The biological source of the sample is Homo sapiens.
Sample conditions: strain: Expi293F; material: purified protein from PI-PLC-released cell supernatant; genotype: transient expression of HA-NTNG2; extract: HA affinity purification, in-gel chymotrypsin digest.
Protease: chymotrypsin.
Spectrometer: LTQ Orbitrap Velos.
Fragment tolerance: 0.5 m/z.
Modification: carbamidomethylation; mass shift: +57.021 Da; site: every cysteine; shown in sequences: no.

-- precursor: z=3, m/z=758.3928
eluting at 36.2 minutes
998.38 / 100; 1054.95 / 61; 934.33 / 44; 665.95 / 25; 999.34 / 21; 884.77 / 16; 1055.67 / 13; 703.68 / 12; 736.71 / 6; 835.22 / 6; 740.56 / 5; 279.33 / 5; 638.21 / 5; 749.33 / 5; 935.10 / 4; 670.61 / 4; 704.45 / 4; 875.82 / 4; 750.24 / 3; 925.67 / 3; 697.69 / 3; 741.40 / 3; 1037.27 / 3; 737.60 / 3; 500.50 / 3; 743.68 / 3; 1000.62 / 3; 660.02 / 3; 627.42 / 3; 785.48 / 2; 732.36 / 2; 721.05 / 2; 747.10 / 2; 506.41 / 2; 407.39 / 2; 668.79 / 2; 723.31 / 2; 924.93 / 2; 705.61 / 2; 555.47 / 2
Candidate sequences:
- VASHTSDSDVPSGVTEVVVKLF | 90%
Modified residues: none; Molecular formula: C100H161N25O35; Precursor error: -0.9 ppm; Intensity explained: 67%; Taxon: Homo sapiens; Order taken from the database: V1-T15, E16-V18, V19-K20
Annotation:
mz,ion
506.41,y4+
665.95,b20+++
703.68,b21+++
721.05,b15++
884.77,b18++
934.33,y8+ or b19++
998.38,b20++
1054.95,b21++